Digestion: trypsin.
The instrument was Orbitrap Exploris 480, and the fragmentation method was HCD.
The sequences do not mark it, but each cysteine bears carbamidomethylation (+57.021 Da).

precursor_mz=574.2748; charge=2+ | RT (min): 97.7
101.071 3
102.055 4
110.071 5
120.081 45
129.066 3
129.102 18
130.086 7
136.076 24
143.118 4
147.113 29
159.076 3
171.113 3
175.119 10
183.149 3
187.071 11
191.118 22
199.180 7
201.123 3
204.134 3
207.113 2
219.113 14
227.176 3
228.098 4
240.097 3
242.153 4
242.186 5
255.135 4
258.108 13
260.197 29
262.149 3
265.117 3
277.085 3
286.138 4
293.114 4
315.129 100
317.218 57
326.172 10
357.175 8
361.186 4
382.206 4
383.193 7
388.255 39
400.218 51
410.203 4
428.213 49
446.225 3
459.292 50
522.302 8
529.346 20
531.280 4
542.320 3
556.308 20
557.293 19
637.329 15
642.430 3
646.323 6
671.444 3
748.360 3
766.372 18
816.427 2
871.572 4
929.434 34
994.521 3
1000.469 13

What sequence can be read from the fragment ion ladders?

Precursor at m/z 574.2748 and 2+, hence neutral mass 1146.535 Da.

In the y series, reading runs from the C-terminus and begins at water plus a proton (19.018):
y1 175.119: +156.101 = R
y2 262.149: +87.030 = S
y4 522.302: +260.153 = a gap that could be F + L/I
y5 637.329: +115.027 = D
y6 766.372: +129.043 = E
y7 929.434: +163.062 = Y
y8 1000.469: +71.035 = A
Step from the last y ion to MH+: 147.07 = F

Sequence with mass gaps: FAYED[260.153]SR.

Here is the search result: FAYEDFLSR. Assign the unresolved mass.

Gap 260.153 -> FL (260.152)
Its calculated mass is 1146.535 Da, and the precursor gives 1146.535.

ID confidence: 0.99
Peaks accounted for: y1 at 175.119 | y2 at 262.149 | y4 at 522.302 | y5 at 637.329 | y6 at 766.372 | y7 at 929.434 | y8 at 1000.469 | b2 at 219.113 | y6-18 at 748.360 | a2 at 191.118 | imm(E) at 102.055 | imm(F) at 120.081 | imm(Y) at 136.076